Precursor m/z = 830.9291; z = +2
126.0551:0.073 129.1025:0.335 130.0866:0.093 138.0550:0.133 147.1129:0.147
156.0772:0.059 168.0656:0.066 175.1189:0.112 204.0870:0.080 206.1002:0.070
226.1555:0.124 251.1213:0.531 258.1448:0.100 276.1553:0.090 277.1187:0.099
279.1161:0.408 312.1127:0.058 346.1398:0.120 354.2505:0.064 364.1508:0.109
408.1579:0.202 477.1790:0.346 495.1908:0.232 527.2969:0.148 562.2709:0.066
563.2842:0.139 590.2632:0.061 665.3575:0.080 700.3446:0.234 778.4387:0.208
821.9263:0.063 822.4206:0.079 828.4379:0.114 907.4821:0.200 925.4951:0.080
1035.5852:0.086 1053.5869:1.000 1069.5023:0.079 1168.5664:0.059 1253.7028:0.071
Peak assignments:
y(1) +K: 147.1129
y(2) +E: 276.1553
y(4) +C(pam)I: 563.2842
y(5) +H: 700.3446
y(6) +K: 828.4379
y(8) +PK: 1053.5869
y(8)++: 527.2969
y(10) +SI: 1253.7028
b(2) +MF: 279.1161
b(3) +E: 408.1579
b(4) +S: 495.1908
y(1)-H2O: 129.1025
y(1)-NH3: 130.0866
y(2)-H2O: 258.1448
y(8)-H2O: 1035.5852
b(4)-H2O: 477.1790
b(5)-H2O: 590.2632
a(2): 251.1213
p-H2O++: 821.9263
p-NH3++: 822.4206
internal PK: 226.1555
internal FE: 277.1187
internal HC(pam): 312.1127
internal FES-H2O: 346.1398
internal PKK: 354.2505
internal FES: 364.1508
internal PKKHC(pam): 665.3575
internal PKKHC(pam)I: 778.4387
Best candidate: MFESIPKKHC(pam)IEK [fair]
Neutral mass: 1659.844 Da

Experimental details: Organism: Trichuris suis. The study characterises N-glycans of the porcine whipworm Trichuris suis and tests their recognition by lectins, C-reactive protein and infected pig sera using a natural glycan microarray. The deposited LC-MS/MS run is a proteomic identification of a selected SDS-PAGE gel band from worm material. The peptides result from digestion with trypsin. The experiment used Q Exactive as its mass spectrometer.